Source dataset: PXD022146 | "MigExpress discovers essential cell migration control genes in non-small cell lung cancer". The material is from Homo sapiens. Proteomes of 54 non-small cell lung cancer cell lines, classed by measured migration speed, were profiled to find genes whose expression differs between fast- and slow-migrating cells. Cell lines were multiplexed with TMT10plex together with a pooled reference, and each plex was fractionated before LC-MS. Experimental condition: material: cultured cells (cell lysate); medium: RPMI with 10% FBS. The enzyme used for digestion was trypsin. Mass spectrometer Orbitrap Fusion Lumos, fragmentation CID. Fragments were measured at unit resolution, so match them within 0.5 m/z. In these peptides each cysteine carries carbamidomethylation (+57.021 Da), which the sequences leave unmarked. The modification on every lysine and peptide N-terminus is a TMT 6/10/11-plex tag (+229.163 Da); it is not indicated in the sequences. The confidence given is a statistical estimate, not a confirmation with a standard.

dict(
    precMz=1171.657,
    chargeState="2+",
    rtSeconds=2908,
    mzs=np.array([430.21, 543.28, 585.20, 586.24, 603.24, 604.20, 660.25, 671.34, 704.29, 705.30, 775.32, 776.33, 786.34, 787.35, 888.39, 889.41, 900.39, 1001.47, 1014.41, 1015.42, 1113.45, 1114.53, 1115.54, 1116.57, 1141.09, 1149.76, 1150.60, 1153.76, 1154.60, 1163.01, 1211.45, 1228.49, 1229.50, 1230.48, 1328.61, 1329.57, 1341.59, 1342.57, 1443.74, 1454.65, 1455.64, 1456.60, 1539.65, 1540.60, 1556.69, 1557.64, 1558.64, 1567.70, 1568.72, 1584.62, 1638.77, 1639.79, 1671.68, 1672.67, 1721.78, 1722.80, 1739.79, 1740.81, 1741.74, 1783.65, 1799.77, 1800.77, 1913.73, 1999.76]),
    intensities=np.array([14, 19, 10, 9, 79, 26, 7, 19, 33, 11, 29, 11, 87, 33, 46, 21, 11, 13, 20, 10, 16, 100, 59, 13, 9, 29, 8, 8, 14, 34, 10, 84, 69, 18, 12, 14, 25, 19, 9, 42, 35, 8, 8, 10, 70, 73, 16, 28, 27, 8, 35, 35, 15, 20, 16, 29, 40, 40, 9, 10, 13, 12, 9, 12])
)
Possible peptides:
* LSIQDNNVDLILATPPFSR: near certain, 99%
Elemental formula: C102[13C]4H173N26[15N]O32; Cleavages seen: 13 of 18; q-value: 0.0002; Order not fixed by the main ion series: L1-S2, P15-R19
Fragment matches:
430.21  b2
543.28  b3
585.20  y5-H2O
603.24  y5
604.20  y5 13C
671.34  b4
704.29  y6
705.30  y6 13C
775.32  y7
776.33  y7 13C
786.34  b5
787.35  b5 13C
888.39  y8
889.41  y8 13C
900.39  b6
1001.47  y9
1014.41  b7
1015.42  b7 13C
1113.45  b8
1114.53  y10
1115.54  y10 13C
1211.45  b9-NH3
1228.49  b9
1328.61  y12
1341.59  b10
1342.57  b10 13C
1454.65  b11
1455.64  b11 13C
1539.65  y14-NH3
1540.60  y14-NH3 13C
1556.69  y14
1557.64  y14 13C
1567.70  b12
1568.72  b12 13C
1638.77  b13
1639.79  b13 13C
1671.68  y15
1721.78  b14-H2O
1722.80  b14-NH3
1739.79  b14
1740.81  b14 13C
1799.77  y16
1800.77  y16 13C